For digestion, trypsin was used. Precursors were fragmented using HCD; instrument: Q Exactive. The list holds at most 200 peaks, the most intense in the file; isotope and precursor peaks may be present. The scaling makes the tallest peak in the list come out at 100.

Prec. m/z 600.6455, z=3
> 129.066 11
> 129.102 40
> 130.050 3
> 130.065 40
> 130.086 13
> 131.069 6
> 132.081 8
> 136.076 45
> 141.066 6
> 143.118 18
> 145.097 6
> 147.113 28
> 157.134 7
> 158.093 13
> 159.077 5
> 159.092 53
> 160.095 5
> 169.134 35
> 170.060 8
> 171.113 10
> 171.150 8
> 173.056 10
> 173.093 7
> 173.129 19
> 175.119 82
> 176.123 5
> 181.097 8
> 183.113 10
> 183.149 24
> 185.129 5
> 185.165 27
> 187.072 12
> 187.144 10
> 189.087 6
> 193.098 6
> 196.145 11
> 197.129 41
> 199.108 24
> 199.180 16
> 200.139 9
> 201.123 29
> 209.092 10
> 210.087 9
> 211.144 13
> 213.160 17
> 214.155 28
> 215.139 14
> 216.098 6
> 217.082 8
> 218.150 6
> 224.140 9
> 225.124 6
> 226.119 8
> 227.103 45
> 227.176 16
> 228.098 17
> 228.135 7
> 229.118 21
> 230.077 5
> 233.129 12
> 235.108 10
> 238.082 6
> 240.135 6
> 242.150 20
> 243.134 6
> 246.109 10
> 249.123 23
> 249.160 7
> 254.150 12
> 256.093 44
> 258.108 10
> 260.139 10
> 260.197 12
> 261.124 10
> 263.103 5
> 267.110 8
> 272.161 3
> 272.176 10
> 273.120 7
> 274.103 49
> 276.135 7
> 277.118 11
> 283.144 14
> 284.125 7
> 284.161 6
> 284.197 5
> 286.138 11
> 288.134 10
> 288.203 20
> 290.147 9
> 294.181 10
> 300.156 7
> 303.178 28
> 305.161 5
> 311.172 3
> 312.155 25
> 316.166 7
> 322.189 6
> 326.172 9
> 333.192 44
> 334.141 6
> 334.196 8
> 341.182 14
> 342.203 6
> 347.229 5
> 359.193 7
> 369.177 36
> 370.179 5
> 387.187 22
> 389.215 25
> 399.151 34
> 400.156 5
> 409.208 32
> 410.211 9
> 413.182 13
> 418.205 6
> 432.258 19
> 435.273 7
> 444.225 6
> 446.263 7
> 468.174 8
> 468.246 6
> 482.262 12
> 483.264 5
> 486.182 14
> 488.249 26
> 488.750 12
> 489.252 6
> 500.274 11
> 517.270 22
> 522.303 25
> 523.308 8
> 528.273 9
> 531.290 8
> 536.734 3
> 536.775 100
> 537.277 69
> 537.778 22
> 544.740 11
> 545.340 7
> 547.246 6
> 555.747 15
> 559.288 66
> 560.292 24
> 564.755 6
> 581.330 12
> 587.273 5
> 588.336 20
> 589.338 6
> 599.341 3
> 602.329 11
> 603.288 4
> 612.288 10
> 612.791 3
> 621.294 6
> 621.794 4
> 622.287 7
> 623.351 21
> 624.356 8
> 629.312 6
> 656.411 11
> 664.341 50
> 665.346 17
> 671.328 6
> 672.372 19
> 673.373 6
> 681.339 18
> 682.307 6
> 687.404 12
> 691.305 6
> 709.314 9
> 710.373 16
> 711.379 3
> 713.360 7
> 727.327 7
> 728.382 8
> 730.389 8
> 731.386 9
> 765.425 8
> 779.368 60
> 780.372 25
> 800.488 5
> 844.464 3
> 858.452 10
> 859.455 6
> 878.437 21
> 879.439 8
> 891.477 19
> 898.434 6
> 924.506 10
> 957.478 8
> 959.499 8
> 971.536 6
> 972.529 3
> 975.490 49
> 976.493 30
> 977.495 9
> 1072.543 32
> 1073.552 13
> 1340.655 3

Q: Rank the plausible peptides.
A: DGTLIVEPPVDFQVDR
P(correct): 99%

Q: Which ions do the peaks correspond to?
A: 175.119 is y1; 290.147 is y2; 389.215 is y3; 517.270 is y4; 664.341 is y5; 779.368 is y6; 878.437 is y7; 975.490 is y8; 488.249 is y8++; 1072.543 is y9; 536.775 is y9++; 173.056 is b2; 274.103 is b3; 387.187 is b4; 500.274 is b5; 728.382 is b7; 158.093 is y1-NH3; 273.120 is y2-NH3; 957.478 is y8-H2O; 256.093 is b3-H2O; 369.177 is b4-H2O; 482.262 is b5-H2O; 581.330 is b6-H2O; 710.373 is b7-H2O; 246.109 is a3; 359.193 is a4; 254.150 is internal GTL-H2O; 272.161 is internal GTL; 294.181 is internal PPV; 312.155 is internal PVD; 326.172 is internal VEP; 342.203 is internal IVE; 409.208 is internal PPVD; 176.123 is y1 isotope; 370.179 is b4-H2O isotope; 410.211 is internal PPVD isotope; 483.264 is b5-H2O isotope; 488.750 is y8++ isotope; 489.252 is y8++ 2nd isotope; 537.277 is y9++ isotope; 537.778 is y9++ 2nd isotope; 665.346 is y5 isotope; 711.379 is b7-H2O isotope; 780.372 is y6 isotope; 879.439 is y7 isotope; 976.493 is y8 isotope; 977.495 is y8 2nd isotope; 1073.552 is y9 isotope

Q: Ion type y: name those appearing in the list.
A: y1, y2, y3, y4, y5, y6, y7, y8 and y9.

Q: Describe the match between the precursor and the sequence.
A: The expected m/z is 600.6440, making the error +2.5 ppm.